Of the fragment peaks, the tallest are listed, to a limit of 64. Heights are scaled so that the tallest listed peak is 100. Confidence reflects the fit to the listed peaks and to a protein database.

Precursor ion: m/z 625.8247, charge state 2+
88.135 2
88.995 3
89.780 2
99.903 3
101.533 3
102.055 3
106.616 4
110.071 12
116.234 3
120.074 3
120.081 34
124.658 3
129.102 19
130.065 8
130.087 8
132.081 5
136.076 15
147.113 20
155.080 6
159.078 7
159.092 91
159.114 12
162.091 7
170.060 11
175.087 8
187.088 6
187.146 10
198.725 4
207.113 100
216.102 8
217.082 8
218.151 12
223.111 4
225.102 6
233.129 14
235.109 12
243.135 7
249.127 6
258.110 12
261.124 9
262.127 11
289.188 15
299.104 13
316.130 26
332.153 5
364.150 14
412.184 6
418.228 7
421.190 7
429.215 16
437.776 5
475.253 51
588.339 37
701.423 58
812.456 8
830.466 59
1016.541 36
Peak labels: 102.06 is E immonium | 120.08 is F immonium | 129.10 is y1-H2O+ | 130.09 is y1-NH3+ | 147.11 is y1+ | 159.09 is W immonium | 207.11 is a2+ | 218.15 is y2+ | 235.11 is b2+ | 243.14 is internal EL | 258.11 is internal GEA | 289.19 is y3+ | 316.13 is internal WE | 418.23 is y4+ | 421.19 is b3+ | 429.22 is internal WEL | 475.25 is y5+ | 588.34 is y6+ | 701.42 is y7+ | 812.46 is y8-H2O+ | 830.47 is y8+ | 1016.54 is y9+
Best hit: SFWELIGEAAK
How sure: 99%
Modifications: none
Formula: C59H87N13O17
Explained intensity: 72%
Bond coverage: 9 of 10
Protein: Protein S100-A14 (S100A14, Q9HCY8)
Position in protein: 83-93
Precursor neutral mass: 1249.635 Da
Residues whose order the peaks leave open: S1-F2

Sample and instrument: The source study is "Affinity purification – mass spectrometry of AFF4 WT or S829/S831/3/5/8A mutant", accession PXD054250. Source organism: Homo sapiens. The sample: strain: HEK293T; material: cells; treatment: insulin; dose: 100 nM; time: 30 min; extract: anti-FLAG immunoprecipitation. Digestion of the proteins employed trypsin. Instrument of acquisition: Orbitrap Fusion Lumos. Peaks come from MaxQuant's processed lists, in which most multiply charged fragments are given as 1+.